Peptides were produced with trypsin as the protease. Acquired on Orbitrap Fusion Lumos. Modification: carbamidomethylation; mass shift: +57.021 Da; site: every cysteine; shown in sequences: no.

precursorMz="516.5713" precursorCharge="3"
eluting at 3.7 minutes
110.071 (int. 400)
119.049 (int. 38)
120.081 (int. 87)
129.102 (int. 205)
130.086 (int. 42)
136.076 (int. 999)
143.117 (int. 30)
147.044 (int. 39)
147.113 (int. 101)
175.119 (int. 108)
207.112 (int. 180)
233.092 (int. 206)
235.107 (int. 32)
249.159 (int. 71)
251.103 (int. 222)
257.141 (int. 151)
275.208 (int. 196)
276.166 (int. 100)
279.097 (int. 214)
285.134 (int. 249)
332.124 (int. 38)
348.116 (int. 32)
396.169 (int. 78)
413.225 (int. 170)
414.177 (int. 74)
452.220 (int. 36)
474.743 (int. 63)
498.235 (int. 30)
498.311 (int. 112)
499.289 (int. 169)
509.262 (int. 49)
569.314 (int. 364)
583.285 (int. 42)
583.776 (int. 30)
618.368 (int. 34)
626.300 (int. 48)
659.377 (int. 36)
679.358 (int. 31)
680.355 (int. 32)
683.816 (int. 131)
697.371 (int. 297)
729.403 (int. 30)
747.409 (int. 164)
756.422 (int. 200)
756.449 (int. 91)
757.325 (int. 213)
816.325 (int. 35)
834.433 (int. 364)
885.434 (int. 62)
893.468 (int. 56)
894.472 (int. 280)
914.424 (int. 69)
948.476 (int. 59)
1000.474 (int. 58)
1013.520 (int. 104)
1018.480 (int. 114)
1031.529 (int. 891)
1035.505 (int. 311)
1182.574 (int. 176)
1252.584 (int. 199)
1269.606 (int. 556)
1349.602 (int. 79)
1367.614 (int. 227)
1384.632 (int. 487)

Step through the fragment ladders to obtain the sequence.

Precursor: m/z 516.5713; charge: 3+; neutral mass: 1546.692 Da.

The y ladder begins at 19.018 (water plus a proton) and is read from the C-terminus:
y1 175.119: +156.101 = R
y2 276.166: +101.047 = T
y3 413.225: +137.059 = H
y? 569.314: +156.089 = a gap (could be R, or G + V, in either order)
y? 697.371: +128.057 = Q
y? 834.433: +137.062 = H
y? 948.476: +114.043 = N
y? 1035.505: +87.029 = S
y? 1182.574: +147.069 = F
y? 1269.606: +87.032 = S
y? 1384.632: +115.026 = D
From the last y ion up to MH+: 163.07 = Y

Sequence with mass gaps: YDSFSNHQ[gap 156.089]HTR.

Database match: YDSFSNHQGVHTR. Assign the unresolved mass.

Gap 156.089 -> GV (156.090)
Its calculated mass is 1546.691 Da, and the precursor gives 1546.692.

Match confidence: 99%
Identified fragments: imm H = 110.071, imm F = 120.081, imm Y = 136.076, y1 = 175.119, int. SF-CO = 207.112, int. SF = 235.107, a2 = 251.103, y2 = 276.166, b2 = 279.097, b3-H2O = 348.116, y3 = 413.225, y8²⁺ = 474.743, y5 = 569.314, y11-H2O²⁺ = 626.300, y6-H2O = 679.358, y12-H2O²⁺ = 683.816, y6 = 697.371, y7 = 834.433, y8 = 948.476, y9-NH3 = 1018.480, y9 = 1035.505, y10 = 1182.574, y11-NH3 = 1252.584, y11 = 1269.606, y12-NH3 = 1367.614, y12 = 1384.632